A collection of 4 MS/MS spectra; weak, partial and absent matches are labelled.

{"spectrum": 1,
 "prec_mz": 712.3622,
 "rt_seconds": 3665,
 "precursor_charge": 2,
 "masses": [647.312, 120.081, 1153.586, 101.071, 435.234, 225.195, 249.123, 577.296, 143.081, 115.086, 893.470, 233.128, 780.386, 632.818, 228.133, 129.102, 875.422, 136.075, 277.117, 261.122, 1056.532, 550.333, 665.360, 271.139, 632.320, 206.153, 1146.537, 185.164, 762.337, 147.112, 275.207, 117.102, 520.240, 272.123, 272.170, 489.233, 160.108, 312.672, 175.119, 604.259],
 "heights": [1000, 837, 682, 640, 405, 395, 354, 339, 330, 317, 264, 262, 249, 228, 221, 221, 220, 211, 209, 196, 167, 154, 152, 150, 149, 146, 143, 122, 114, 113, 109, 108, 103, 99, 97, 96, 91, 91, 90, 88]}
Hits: {"[Carbamyl]-VQPYLDDFQKK": 0.85}
Precursor error: -3.1 ppm | Explained intensity: 60% | Bond coverage: 9 of 10 | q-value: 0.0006
Explained peaks: immonium Q 101.071, a1 115.086, immonium F 120.081, y1-H2O 129.102, immonium Y 136.075, b1 143.081, y1 147.112, PY-CO internal 233.128, PY internal 261.122, b2 271.139, y2 275.207, PYLD internal 489.233, y4 550.333, y9^2 577.296, PYLDD internal 604.259, y10-H2O^2 632.320, y10-NH3^2 632.818, y5 665.360, y6 780.386, y7 893.470, y8 1056.532, y9 1153.586

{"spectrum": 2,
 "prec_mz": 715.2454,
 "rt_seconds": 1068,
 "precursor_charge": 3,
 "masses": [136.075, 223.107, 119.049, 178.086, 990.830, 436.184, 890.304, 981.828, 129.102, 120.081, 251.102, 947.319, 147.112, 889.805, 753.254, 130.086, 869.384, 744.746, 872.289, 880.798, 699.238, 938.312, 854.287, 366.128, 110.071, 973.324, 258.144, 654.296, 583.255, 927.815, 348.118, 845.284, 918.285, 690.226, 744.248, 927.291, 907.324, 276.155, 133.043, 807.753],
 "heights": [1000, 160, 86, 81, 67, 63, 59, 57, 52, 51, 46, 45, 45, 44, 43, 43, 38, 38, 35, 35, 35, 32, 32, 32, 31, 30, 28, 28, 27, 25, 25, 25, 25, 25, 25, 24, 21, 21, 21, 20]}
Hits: {"YSDASDC[Carbamidomethyl]HGEDSQAFC[Carbamidomethyl]EK, carrying a calcium ion in place of two protons (+37.947 Da) at an undetermined site": 0.90}
Explained peaks: immonium H 110.071, immonium F 120.081, y1-H2O 129.102, y1-NH3 130.086, immonium C(cam) 133.043, immonium Y 136.075, y1 147.112, a2 223.107, b2 251.102, y2-H2O 258.144, y2 276.155, b3-H2O 348.118, b3 366.128, y3 436.184, y4 583.255, y5 654.296, y12-H2O^2 744.248, y12-NH3^2 744.746, y12^2 753.254, y14-H2O^2 845.284, y14^2 854.287, y7 869.384, y15-H2O^2 880.798, y15^2 889.805, y15^2+i 890.304, y16-H2O^2 938.312, y16^2 947.319, y17-H2O^2 981.828, y17^2 990.830

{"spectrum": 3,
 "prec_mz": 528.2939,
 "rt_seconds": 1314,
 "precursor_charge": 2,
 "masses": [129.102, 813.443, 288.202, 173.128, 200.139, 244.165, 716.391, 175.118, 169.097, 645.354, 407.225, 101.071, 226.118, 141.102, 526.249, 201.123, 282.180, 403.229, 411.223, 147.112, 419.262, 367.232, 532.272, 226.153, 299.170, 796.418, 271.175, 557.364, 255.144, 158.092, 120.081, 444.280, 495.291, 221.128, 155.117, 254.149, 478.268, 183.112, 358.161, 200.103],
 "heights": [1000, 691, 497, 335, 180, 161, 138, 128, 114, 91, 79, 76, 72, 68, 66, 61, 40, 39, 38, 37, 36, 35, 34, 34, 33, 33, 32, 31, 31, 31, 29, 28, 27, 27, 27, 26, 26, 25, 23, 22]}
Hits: {"[Carbamyl]-AKPALEDLR": 0.90}
Precursor error: -3.7 ppm | Explained intensity: 50% | Bond coverage: 7 of 8 | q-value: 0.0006
Explained peaks: PA-CO internal 141.102, y1-NH3 158.092, PA internal 169.097, y1 175.118, b2-NH3 226.118, KP internal 226.153, b5-NH3^2 254.149, y2-NH3 271.175, PAL internal 282.180, y2 288.202, LED internal 358.161, y3 403.229, y7^2 407.225, PALE internal 411.223, PALED internal 526.249, y4 532.272, y5 645.354, y6 716.391, y7-NH3 796.418, y7 813.443

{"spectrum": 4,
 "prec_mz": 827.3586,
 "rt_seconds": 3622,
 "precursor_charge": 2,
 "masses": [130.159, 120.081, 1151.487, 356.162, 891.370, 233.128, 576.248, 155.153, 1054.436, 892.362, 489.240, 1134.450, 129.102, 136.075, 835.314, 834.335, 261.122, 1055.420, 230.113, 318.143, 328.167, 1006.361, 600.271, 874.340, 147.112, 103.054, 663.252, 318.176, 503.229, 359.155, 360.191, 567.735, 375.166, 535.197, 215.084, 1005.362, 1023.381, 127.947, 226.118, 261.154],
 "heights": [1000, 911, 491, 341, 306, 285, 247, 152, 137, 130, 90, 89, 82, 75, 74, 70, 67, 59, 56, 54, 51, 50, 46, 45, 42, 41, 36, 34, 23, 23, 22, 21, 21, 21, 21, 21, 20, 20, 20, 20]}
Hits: {"C[Pyro-carbamidomethyl]VLFPYGGC[Carbamidomethyl]QGNGNK": 0.70}
Explained peaks: immonium F 120.081, y1-H2O 129.102, immonium Y 136.075, y1 147.112, a2 215.084, PY-CO internal 233.128, PY internal 261.122, y2 261.154, PYG internal 318.143, y3 318.176, a3 328.167, b3 356.162, PYGG internal 375.166, y5 489.240, b4 503.229, PYGGC[Carbamidomethyl] internal 535.197, y11-NH3^2 567.735, y11^2 576.248, y6-NH3 600.271, PYGGC[Carbamidomethyl]Q internal 663.252, y9-NH3 874.340, y9 891.370, y10 1054.436, y11-NH3 1134.450, y11 1151.487

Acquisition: Species in the dataset: Mycobacterium tuberculosis and Homo sapiens. Proteins digested by filter-aided sample preparation (FASP) with trypsin; shotgun LC-MS/MS on an Ultimate 3000 nano-LC coupled to a Q Exactive mass spectrometer, data-dependent acquisition. The protease here was trypsin. For these measurements the instrument was Q Exactive and fragmentation was done by HCD.